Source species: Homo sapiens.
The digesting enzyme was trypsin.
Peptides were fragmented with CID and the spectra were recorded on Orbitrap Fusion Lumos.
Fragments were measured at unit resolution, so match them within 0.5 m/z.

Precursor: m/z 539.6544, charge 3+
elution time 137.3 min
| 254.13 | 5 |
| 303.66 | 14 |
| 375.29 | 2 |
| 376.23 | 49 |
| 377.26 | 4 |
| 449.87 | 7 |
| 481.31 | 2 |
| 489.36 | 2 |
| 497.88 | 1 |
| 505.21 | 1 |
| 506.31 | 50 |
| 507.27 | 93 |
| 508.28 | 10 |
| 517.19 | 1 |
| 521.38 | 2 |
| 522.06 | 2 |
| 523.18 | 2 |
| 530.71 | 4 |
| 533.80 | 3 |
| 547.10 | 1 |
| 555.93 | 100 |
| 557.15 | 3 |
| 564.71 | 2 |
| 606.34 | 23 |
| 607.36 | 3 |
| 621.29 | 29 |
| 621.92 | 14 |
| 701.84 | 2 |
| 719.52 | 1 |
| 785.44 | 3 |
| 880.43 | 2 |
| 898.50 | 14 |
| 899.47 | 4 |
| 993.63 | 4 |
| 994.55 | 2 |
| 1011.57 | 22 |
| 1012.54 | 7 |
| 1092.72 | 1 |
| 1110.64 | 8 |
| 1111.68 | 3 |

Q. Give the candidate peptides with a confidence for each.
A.
1. ITVNEVELLVMK(+229.16): 99%

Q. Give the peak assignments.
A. y2(2+) at 254.13, y3(2+) at 303.66, y1 at 376.23, y1 13C at 377.26, b8(2+) at 449.87, y2-18 at 489.36, b9(2+) at 506.31, y2 at 507.27, y2 13C at 508.28, y7(2+) at 530.71, precursor-18(3+) at 533.80, b10(2+) at 555.93, y3 at 606.34, y3 13C at 607.36, b11(2+) at 621.29, b7 at 785.44, b8 at 898.50, b8 13C at 899.47, b9-18 at 993.63, b9 at 1011.57, b9 13C at 1012.54, b10 at 1110.64, b10 13C at 1111.68

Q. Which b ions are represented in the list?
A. b7, b8, b9, b10 and b11.

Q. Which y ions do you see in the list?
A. y1, y2, y3 and y7.